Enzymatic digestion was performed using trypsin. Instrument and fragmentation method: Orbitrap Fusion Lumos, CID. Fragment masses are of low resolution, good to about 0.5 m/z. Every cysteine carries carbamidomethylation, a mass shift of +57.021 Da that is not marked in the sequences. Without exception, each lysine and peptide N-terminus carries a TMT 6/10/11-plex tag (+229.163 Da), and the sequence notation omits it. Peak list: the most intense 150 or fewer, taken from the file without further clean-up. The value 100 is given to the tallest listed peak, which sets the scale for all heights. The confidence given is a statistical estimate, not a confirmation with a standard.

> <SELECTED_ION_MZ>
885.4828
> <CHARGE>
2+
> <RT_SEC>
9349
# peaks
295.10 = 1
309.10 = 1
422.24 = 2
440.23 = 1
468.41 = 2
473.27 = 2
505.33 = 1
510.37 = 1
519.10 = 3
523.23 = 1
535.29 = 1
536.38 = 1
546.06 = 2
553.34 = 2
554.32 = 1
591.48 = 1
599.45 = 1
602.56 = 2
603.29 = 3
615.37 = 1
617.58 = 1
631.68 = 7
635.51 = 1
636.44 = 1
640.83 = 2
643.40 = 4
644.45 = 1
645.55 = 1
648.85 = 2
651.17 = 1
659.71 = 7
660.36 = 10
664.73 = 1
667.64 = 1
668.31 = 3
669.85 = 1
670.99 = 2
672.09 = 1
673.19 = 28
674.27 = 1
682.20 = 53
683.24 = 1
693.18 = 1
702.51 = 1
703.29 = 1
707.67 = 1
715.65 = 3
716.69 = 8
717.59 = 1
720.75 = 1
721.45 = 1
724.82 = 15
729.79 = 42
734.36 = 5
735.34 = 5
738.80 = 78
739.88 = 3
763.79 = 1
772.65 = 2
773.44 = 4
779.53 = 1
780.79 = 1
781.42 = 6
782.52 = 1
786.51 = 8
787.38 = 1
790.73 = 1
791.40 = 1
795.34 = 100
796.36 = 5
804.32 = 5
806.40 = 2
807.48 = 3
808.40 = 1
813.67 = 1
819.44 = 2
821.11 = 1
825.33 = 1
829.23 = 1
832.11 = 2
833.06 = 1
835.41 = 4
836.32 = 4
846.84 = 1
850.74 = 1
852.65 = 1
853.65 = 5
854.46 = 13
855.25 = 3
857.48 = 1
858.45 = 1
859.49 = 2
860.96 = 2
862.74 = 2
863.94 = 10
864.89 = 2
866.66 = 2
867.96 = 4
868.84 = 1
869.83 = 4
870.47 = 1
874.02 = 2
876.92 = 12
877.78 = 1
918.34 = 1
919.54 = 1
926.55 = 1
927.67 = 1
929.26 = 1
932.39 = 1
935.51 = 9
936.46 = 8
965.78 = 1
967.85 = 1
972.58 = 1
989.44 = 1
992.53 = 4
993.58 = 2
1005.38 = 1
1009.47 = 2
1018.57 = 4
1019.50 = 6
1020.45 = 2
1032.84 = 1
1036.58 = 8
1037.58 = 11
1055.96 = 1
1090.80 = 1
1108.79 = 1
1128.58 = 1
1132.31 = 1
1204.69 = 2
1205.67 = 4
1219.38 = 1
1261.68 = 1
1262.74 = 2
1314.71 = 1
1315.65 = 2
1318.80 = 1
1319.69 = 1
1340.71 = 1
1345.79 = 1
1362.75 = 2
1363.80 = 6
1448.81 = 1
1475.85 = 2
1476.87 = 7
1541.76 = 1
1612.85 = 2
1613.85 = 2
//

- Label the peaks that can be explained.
  734.36  y7
835.41  y8
643.40  b4
806.40  b5
935.51  b6
1036.58  b7
1204.69  b9
1362.75  b11
682.20  b11++
738.80  b12++
795.34  b13++
1018.57  b7-H2O
1019.50  b7-NH3
644.45  b4 isotope
1020.45  b7-NH3 isotope

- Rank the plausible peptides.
  SRGIYETPAGTILY
How sure: 99%

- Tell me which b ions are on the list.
  b4, b5, b6, b7, b9, b11, b12 and b13.

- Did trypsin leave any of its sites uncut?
  The number of missed sites is 1: after R2.